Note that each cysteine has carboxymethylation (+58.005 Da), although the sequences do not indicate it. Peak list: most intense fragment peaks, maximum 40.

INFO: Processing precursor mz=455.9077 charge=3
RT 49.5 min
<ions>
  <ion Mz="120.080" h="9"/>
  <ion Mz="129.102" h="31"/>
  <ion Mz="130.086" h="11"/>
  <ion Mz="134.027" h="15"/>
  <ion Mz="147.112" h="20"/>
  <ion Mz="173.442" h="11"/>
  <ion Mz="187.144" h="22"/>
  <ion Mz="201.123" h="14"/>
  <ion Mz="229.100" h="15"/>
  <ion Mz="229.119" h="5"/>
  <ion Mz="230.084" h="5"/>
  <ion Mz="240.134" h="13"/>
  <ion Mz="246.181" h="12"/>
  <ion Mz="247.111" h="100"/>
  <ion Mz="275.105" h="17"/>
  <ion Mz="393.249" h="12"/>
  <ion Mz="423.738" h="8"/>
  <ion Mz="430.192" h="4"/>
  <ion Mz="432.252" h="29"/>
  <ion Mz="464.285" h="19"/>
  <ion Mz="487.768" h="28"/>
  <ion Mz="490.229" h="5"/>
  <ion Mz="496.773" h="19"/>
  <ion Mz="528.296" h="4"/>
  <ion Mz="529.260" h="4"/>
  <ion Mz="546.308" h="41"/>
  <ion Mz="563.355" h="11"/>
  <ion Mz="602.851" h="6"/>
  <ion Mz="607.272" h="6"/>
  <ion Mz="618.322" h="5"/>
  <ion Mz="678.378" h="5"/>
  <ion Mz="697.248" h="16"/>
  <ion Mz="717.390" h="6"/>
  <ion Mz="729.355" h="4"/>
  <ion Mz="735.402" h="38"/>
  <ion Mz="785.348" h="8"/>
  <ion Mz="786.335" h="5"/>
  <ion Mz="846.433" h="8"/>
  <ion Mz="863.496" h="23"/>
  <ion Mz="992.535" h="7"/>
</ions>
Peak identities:
147.112 y1 +K
246.181 y2 +V
393.249 y3 +F
464.285 y4 +A
563.355 y5 +V
678.378 y6 +D
735.402 y7 +G
863.496 y8 +K
432.252 y8++
992.535 y9 +E
496.773 y9++
546.308 y10++ +V
602.851 y11++ +L
275.105 b2 +CL
129.102 y1-H2O
130.086 y1-NH3
717.390 y7-H2O
423.738 y8-NH3++
487.768 y9-H2O++
785.348 b7-H2O
786.335 b7-NH3
134.027 a1
247.111 a2
201.123 VE-CO internal
229.119 VE internal
430.192 EKGD internal
120.080 imm(F)
Assignment: CLVEKGDVAFVK
Reliability: 99%
Modifications: only the fixed ones
Chemical formula: C61H100N14O19S
Calculated monoisotopic mass: 1364.7010 Da
Error: +0.2 ppm
Backbone bonds with an ion: 11 of 11
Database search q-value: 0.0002

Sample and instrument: Species of origin: Homo sapiens. The sample: strain: adipose-derived mesenchymal stromal cells; material: conditioned medium; treatment: none (resting); extract: proteins retained on 3 kDa filter. The peptides result from digestion with trypsin. The peptides were measured on Orbitrap Fusion.